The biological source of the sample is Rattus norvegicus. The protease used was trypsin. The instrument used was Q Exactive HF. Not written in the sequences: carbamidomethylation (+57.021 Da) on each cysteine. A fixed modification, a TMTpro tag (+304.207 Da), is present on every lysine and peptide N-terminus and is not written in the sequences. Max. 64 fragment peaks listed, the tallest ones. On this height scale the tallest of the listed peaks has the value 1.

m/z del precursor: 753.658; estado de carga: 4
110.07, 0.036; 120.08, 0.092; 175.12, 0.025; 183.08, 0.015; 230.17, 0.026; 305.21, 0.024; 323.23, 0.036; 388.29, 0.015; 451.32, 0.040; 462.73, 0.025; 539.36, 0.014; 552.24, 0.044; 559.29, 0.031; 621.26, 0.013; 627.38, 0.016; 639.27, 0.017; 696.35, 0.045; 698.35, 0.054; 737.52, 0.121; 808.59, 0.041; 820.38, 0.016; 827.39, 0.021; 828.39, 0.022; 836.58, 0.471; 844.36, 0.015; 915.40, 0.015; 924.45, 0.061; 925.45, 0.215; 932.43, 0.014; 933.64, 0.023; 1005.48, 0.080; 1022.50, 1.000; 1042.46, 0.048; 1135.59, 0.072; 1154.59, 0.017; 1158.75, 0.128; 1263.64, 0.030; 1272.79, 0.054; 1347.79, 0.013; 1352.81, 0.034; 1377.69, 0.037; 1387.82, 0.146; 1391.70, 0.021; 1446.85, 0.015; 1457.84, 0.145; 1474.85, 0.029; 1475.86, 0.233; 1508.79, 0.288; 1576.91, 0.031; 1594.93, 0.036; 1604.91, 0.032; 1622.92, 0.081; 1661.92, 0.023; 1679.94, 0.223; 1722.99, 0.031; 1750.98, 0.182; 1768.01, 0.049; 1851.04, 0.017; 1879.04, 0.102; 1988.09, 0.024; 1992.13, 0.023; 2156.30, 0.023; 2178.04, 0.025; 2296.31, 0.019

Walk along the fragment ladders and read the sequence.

The precursor ion (m/z 753.658, charge 4+) has a neutral mass of 3010.603 Da.

y ladder from the C-terminus, baseline water + proton = 19.018:
y1 175.12: +156.10 = R
y ion 559.29: +384.17 = residues not identified by this step
y ion 696.35: +137.06 = H
y ion 827.39: +131.04 = M
y ion 924.45: +97.06 = P
From the last y ion up to MH+: 2087.16 = residues not identified by this step

The b ladder begins at 1.007 (a proton) and is read from the N-terminus:
b1 737.52: +736.51 = K(+304.21) with the terminal +304.21
b2 836.58: +99.06 = V
b3 933.64: +97.06 = P
b5 1158.75: +225.11 = a gap consistent with P + Q
b6 1272.79: +114.04 = N
b7 1387.82: +115.03 = D
b8 1474.85: +87.03 = S

Across the two ladders, b 1474.85 to the complement of y 924.45: 613.32 = residues not identified by this step

Combined: KVP{225.11}NDS{613.32}PMH{384.17}R. These steps give only the mass of each gap.

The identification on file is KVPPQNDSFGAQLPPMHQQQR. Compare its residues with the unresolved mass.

PQ accounts for the 225.11 gap (calc. 225.111).
FGAQLP accounts for the 613.32 gap (calc. 613.322).
QQQ accounts for the 384.17 gap (calc. 384.176).
Its calculated mass is 3010.606 Da, and the precursor gives 3010.603.

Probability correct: 99%
Peaks accounted for: 836.58 -> b2, 1387.82 -> b7, 1158.75 -> b5, 737.52 -> b1, 120.08 -> Imm-F, 924.45 -> y7, 1272.79 -> b6, 696.35 -> y5, 552.24 -> int PPQND, 808.59 -> a2, 110.07 -> Imm-H, 559.29 -> y4, 1474.85 -> b8, 175.12 -> y1, 462.73 -> y7^2+, 305.21 -> tag ion, 1661.92 -> b10-NH3, 933.64 -> b3, 828.39 -> y6 iso1, 827.39 -> y6, 639.27 -> int PPQNDS, 1446.85 -> a8